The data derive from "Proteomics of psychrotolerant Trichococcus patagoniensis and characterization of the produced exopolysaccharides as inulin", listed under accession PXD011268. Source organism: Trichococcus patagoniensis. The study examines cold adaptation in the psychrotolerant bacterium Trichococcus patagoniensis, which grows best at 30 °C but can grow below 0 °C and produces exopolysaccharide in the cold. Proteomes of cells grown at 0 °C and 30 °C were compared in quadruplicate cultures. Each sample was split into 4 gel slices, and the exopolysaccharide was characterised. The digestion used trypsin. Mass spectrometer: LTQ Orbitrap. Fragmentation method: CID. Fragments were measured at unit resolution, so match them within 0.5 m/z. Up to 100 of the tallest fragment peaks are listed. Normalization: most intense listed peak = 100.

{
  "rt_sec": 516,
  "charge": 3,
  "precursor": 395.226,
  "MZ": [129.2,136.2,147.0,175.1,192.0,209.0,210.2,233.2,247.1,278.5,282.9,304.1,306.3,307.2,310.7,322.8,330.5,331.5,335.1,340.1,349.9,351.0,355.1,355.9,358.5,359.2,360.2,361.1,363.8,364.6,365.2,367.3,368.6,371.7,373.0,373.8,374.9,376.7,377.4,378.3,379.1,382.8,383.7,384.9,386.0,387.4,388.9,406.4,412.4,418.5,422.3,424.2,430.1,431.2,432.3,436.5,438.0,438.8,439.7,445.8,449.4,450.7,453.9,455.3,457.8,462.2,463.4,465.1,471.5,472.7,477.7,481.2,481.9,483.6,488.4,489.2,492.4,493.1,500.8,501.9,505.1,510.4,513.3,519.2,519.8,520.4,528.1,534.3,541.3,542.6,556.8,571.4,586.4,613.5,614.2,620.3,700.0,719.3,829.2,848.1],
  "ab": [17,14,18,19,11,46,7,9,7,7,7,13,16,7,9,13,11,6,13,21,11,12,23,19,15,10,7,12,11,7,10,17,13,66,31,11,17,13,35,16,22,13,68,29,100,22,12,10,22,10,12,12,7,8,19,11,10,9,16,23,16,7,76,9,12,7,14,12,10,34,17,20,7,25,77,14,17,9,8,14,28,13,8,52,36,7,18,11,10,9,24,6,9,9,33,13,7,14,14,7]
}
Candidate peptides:
1) AHKKVDNIMK 99%
Mods: none
Formula: C51H90N16O14S
Matched intensity: 25%
Backbone bonds with an ion: 8 of 9
From protein: DNA-directed RNA polymerase subunit beta' (rpoC, A0A2T5IJC0)
Location: 676-685
Observed mass: 1182.656 Da
Residues the ladder does not order: N7-I8
Assigned peaks: 147.0 = y1; 209.0 = b2; 282.9 = b5++; 310.7 = y5++; 371.7 = y9+++; 424.2 = y7++; 453.9 = b8++; 488.4 = y8++; 505.1 = y4; 519.2 = b9++; 556.8 = y9++; 620.3 = y5; 719.3 = y6